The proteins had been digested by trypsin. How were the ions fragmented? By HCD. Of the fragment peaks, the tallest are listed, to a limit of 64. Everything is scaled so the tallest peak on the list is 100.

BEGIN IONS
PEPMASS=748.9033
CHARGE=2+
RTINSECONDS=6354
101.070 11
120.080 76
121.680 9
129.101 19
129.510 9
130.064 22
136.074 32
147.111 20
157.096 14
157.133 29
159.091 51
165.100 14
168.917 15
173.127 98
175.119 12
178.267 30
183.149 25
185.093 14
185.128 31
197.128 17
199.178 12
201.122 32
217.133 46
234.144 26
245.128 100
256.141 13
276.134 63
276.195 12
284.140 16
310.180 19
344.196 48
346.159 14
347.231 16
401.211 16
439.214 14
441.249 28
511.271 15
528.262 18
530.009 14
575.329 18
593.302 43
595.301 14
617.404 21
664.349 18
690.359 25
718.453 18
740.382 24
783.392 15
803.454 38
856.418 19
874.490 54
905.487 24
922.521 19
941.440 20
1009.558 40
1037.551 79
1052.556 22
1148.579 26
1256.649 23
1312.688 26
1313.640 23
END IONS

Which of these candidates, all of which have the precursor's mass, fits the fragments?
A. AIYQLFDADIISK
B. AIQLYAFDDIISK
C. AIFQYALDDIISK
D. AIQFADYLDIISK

Best fit: C
b and y ions matched in the spectrum: 6 for A, 7 for B, 10 for C and 7 for D.

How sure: 0.99
Peak annotations:
101.070: imm. Q
120.080: imm. F
129.101: y1-H2O
136.074: imm. Y
147.111: y1
157.133: a2
185.128: b2
234.144: y2
347.231: y3
575.329: y5
690.359: y6
740.382: prec-NH3 2+
803.454: y7
874.490: y8
1037.551: y9
1148.579: y10-NH3
1312.688: y11